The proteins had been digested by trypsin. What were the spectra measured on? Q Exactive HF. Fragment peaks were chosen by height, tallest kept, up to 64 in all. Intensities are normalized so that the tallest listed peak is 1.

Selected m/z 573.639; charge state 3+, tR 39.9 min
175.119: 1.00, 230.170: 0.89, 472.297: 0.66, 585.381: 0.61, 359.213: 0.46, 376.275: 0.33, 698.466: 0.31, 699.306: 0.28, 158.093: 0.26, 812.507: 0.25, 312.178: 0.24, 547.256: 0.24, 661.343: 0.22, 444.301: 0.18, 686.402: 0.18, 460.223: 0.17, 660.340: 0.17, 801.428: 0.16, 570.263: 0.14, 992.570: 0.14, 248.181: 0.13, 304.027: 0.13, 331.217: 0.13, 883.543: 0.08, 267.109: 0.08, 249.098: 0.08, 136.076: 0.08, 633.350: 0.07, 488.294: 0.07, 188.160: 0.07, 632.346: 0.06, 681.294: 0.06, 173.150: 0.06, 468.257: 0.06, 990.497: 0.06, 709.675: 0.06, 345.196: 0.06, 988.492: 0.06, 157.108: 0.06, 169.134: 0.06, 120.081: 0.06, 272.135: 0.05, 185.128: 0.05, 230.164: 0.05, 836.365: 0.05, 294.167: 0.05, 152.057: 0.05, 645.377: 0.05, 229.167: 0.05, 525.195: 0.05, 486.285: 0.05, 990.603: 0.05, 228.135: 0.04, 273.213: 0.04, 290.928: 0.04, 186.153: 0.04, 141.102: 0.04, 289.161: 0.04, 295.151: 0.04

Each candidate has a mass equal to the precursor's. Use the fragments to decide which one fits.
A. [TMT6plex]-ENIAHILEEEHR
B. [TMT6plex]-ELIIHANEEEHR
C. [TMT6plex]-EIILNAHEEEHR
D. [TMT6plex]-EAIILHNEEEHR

C - [TMT6plex]-EIILNAHEEEHR. Count the b and y ions that match: 5 for A, 8 for B, 11 for C and 5 for D.

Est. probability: 99%
Fragment annotation:
157.108	y1-H2O
158.093	y1-NH3
175.119	y1
228.135	int(LN)
230.170	intact tag
249.098	int(HE-H2O)
267.109	int(HE)
294.167	y2-H2O
295.151	y2-NH3
312.178	y2
331.217	a1
359.213	b1
444.301	a2
472.297	b2
525.195	int(HEEE)
570.263	y4
585.381	b3
681.294	y5-H2O
698.466	b4
699.306	y5
812.507	b5
836.365	y6
883.543	b6